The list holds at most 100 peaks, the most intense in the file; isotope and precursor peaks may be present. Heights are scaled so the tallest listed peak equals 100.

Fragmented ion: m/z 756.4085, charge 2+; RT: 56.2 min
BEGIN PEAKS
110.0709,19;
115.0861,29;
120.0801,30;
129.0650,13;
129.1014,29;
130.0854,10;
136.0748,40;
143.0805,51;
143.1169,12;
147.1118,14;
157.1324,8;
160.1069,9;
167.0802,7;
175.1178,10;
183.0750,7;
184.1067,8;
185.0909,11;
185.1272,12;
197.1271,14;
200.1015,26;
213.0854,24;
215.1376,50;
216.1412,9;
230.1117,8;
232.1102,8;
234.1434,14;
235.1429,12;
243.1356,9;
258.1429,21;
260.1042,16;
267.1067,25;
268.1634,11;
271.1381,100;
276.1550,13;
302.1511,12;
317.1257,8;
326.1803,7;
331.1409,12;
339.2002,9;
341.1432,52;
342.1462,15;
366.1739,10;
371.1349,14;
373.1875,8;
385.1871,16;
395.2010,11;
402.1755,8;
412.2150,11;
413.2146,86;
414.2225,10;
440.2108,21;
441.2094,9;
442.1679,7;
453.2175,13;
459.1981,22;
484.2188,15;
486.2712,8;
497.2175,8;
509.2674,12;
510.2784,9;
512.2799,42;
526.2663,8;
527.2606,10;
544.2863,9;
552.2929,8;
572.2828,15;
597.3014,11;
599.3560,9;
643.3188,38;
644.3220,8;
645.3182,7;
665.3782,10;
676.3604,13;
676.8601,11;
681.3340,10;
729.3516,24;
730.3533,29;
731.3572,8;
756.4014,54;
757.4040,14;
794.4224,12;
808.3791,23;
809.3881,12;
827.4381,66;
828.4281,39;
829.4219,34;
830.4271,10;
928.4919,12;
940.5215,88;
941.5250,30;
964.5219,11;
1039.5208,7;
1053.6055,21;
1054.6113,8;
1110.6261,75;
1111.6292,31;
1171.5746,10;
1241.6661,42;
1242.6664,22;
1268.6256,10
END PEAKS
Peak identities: y1 +K (147.11), y2 +E (276.16), y3 +H (413.21), y4 +V (512.28), y5 +M (643.32), y7 +AL (827.44), y8 +L (940.52), y9 +I (1053.61), y10 +G (1110.63), y11 +M (1241.67), b2 +AA (143.08), b3 +Q (271.14), b4 +M (402.18), b5 +G (459.20), b6 +I (572.28), y1-H2O (129.10), y1-NH3 (130.09), y2-H2O (258.14), y3-H2O (395.20), y12-H2O^2 (676.36), b5-NH3 (442.17), a2 (115.09), a6 (544.29), precursor^2 (756.40), internal LA-CO (157.13), internal LA (185.13), internal AQ (200.10), internal QM-CO (232.11), internal QM (260.10), internal HE (267.11), internal MGI (302.15), internal QMG (317.13), internal AQM (331.14), internal VHE (366.17), internal MVHE (497.22), immonium H (110.07), y5 M+1 (644.32), y12-H2O^2 M+1 (676.86), y8 M+1 (941.53), y9 M+1 (1054.61), y10 M+1 (1111.63), y11 M+1 (1242.67)
Plausible peptides: {"AAQMGILALMVHEK": "99%"}
Chemical formula: C66H114N18O18S2 | Theoretical neutral mass: 1510.8000 Da | Mass error: +1.6 ppm | Order taken from the database: A8-L9

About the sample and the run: This sample is of Phaeodactylum tricornutum origin. The sample: material: cells. Enzymatic digestion was performed using trypsin. Instrument of acquisition: Q Exactive Plus.